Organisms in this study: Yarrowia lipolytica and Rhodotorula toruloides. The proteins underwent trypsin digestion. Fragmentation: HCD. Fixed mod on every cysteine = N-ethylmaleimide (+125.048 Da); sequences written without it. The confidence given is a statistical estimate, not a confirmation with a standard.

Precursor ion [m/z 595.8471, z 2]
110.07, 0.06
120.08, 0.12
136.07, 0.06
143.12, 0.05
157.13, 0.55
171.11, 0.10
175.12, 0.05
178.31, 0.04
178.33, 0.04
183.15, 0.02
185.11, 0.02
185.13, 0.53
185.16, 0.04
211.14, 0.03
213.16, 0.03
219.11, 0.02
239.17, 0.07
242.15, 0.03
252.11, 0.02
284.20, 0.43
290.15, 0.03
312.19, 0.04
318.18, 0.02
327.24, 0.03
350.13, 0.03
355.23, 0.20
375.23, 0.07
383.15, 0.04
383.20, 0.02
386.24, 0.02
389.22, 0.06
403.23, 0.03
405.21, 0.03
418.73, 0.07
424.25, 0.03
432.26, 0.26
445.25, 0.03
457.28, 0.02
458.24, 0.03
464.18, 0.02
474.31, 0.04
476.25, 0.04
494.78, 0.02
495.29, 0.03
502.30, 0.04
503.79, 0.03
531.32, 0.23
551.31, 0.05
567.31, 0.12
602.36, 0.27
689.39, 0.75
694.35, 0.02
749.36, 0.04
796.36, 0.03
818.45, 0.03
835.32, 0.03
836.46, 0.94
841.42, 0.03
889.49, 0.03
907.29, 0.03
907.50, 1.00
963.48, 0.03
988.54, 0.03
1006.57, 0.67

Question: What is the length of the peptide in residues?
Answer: Its length is 12 residues.

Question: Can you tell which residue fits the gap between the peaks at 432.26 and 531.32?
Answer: Spacing 99.06 -> valine (V), residue mass 99.07.

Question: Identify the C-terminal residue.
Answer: R, arginine.

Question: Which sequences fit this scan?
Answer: AIVAFSAVGSLR
Chance of being right: 99%

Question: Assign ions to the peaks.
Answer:
- imm F, 120.08
- int(VA-CO), 143.12
- a2, 157.13
- int(VA), 171.11
- y1, 175.12
- b2, 185.13
- int(IV-CO), 185.16
- int(IV), 213.16
- int(AF), 219.11
- b3, 284.20
- int(VAF), 318.18
- a4, 327.24
- b4, 355.23
- y3, 375.23
- int(VAFS), 405.21
- y8++, 418.73
- y4, 432.26
- y9-H2O++, 445.25
- a5, 474.31
- y10-H2O++, 494.78
- b5, 502.30
- y10++, 503.79
- y5, 531.32
- y6, 602.36
- y7, 689.39
- y8-H2O, 818.45
- y8, 836.46
- y9-H2O, 889.49
- y9, 907.50
- y10, 1006.57

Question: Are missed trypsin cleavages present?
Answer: The peptide contains none.